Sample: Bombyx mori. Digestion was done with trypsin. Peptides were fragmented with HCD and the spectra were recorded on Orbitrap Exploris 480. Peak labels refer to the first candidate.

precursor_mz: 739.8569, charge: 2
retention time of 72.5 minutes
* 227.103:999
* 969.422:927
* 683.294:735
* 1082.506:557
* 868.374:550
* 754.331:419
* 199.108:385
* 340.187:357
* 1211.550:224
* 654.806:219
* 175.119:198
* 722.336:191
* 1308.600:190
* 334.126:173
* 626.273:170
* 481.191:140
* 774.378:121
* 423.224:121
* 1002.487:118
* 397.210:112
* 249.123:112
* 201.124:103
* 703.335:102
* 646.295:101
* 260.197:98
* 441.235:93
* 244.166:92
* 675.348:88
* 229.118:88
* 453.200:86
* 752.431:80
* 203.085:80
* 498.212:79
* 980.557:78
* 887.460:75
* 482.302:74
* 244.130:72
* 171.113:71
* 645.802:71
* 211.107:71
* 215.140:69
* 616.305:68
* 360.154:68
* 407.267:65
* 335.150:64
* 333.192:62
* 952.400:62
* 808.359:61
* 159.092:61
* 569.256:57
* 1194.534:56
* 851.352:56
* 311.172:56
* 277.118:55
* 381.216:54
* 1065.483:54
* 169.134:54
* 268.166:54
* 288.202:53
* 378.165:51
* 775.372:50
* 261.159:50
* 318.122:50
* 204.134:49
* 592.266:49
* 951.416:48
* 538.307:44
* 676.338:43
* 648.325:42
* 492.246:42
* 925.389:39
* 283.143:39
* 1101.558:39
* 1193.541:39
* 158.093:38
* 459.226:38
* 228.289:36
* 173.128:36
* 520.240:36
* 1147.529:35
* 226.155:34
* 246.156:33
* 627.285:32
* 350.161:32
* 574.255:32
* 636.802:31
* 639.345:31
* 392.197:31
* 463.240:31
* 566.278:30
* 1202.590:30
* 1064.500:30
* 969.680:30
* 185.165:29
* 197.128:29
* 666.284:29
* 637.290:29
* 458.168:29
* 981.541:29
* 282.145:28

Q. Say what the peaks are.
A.
175.12 y1
335.15 y2
498.21 y3
569.26 y4
626.27 y5
683.29 y6
754.33 y7
868.37 y8
969.42 y9
1082.51 y10
1211.55 y11
1308.60 y12
654.81 y12++
171.11 b2
268.17 b3
397.21 b4
158.09 y1-NH3
318.12 y2-NH3
481.19 y3-NH3
851.35 y8-NH3
951.42 y9-H2O
952.40 y9-NH3
1064.50 y10-H2O
1065.48 y10-NH3
1193.54 y11-H2O
645.80 y12-H2O++
646.30 y12-NH3++
197.13 internal-LT-H2O
199.11 internal-PE-CO
215.14 internal-LT
227.10 internal-PE
340.19 internal-LPE
441.24 internal-PELT
1194.53 y11-H2O isotope

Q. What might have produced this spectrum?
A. GLPELTNAGGAYC(cam)R (99%)

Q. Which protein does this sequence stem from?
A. Glycogen debranching enzyme (A0A8R2R4E8), residues 1541 to 1554 (other genes whose proteins hold it: 1).

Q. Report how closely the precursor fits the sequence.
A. The m/z calculates to 739.8565, so the error is +0.6 ppm.